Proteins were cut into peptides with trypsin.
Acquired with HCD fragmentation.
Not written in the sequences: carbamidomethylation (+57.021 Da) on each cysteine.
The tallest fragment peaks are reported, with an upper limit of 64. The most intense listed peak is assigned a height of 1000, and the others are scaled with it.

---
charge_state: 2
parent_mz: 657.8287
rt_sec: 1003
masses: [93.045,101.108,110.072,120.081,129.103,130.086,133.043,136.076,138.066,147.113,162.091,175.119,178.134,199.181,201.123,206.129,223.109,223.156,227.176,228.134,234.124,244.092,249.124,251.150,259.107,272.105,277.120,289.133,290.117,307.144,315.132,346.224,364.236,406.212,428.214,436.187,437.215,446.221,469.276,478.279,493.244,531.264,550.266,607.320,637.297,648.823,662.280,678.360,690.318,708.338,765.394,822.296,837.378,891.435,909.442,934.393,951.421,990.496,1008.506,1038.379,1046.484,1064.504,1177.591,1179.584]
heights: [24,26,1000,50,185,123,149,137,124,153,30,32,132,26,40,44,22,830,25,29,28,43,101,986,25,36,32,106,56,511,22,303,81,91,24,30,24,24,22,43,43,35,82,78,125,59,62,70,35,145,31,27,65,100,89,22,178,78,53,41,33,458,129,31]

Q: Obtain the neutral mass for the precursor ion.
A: (m/z − 1.00728) × 2 = 1313.643 Da.

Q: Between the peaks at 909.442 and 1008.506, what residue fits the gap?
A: Subtraction gives 99.064, which matches the residue mass of valine (V) (99.068).

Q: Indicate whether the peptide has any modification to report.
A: No.

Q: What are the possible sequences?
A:
  HLLNEASGSVCK, 0.99

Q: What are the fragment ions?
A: 147.113 is y1, 307.144 is y2, 406.212 is y3, 493.244 is y4, 550.266 is y5, 637.297 is y6, 708.338 is y7, 837.378 is y8, 951.421 is y9, 1064.504 is y10, 1177.591 is y11, 251.150 is b2, 364.236 is b3, 478.279 is b4, 607.320 is b5, 678.360 is b6, 765.394 is b7, 909.442 is b9, 1008.506 is b10, 129.103 is y1-H2O, 130.086 is y1-NH3, 289.133 is y2-H2O, 290.117 is y2-NH3, 690.318 is y7-H2O, 934.393 is y9-NH3, 346.224 is b3-H2O, 891.435 is b9-H2O, 446.221 is b9-H2O 2+, 990.496 is b10-H2O, 223.156 is a2, 648.823 is parent-H2O 2+, 199.181 is LL-CO internal, 227.176 is LL internal, 228.134 is LN internal, 244.092 is NE internal, 315.132 is NEA internal, 428.214 is LNEA internal, 101.108 is K immonium, 110.072 is H immonium, 133.043 is C(cam) immonium

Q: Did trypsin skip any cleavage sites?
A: Missed cleavages: none.

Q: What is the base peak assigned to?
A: For m/z 110.072, the assignment is H immonium: the immonium ion of histidine.

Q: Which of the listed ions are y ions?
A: y1, y2, y3, y4, y5, y6, y7, y8, y9, y10 and y11.

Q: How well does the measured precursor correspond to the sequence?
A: Against the calculated m/z of 657.8272, the error is +2.3 ppm.